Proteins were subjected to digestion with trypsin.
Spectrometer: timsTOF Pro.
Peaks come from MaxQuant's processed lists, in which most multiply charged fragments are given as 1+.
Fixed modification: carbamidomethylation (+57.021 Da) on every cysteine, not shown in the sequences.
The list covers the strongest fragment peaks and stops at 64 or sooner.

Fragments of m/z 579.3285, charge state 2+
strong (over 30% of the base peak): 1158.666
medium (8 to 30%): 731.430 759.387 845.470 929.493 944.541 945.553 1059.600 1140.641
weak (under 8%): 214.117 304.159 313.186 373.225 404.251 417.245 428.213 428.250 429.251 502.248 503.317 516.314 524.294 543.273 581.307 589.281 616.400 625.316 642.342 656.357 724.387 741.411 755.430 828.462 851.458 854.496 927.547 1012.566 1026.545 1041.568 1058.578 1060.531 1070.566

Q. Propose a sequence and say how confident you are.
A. VNVDK[+86.0368]VLER [90%]

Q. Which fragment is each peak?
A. 304.159 (y2), 417.245 (y3), 516.314 (y4), 845.470 (y6), 944.541 (y7), 1058.578 (y8), 214.117 (b2), 313.186 (b3), 428.213 (b4), 642.342 (b5), 741.411 (b6), 854.496 (b7), 625.316 (b5-NH3), 724.387 (b6-NH3), 543.273 (internal-NVDK[+86.0368])

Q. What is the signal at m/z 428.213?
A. The m/z 428.213 peak is b4, meaning the first 4 residues (VNVD), charge 1+.

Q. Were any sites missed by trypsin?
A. The peptide contains none.

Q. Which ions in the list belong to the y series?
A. y2, y3, y4, y6, y7 and y8.